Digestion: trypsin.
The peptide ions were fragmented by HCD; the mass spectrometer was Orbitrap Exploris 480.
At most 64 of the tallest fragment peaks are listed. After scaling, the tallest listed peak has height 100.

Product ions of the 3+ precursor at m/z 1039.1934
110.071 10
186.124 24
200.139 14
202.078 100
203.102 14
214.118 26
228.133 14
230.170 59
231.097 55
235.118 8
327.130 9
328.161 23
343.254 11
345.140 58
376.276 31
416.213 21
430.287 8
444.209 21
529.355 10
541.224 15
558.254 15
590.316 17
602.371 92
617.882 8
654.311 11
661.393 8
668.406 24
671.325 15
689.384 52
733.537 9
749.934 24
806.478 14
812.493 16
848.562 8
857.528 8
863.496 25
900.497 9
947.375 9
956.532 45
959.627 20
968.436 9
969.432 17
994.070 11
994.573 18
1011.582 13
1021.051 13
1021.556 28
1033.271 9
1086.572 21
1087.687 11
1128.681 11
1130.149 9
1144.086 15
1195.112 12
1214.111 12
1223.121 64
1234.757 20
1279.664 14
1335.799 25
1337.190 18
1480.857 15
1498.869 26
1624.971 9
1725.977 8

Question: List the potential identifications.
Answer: TENVNIGTDMEGENIYTFQK(tmt)PEK(tmt)
Estimated confidence: almost certain

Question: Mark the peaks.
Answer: 186.124: NV-28 internal, 200.139: NI-28 internal, 203.102: a2, 214.118: NV internal, 228.133: NI internal, 230.170: tag ion, 231.097: b2, 327.130: b3-18, 328.161: NVN internal, 345.140: b3, 376.276: y1, 416.213: a4, 444.209: b4, 541.224: b5-17, 558.254: b5, 602.371: y3, 617.882: y6^2+, 654.311: b6-17, 668.406: y7^2+, 749.934: y8^2+, 806.478: y9^2+, 863.496: y10^2+, 956.532: y12^2+, 959.627: y4, 1021.051: y13^2+, 1021.556: y13^2+ 13C, 1086.572: y14^2+, 1087.687: y5, 1144.086: y15^2+, 1214.111: y17-18^2+, 1223.121: y17^2+, 1234.757: y6, 1279.664: y18^2+, 1335.799: y7, 1480.857: y8-18, 1498.869: y8, 1725.977: y10

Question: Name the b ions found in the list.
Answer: b2, b3, b4 and b5.

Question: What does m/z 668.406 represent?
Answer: What appears at m/z 668.406 is y7^2+, namely the last 7 residues (TFQKPEK), charge 2+.

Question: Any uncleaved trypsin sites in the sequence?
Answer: None present.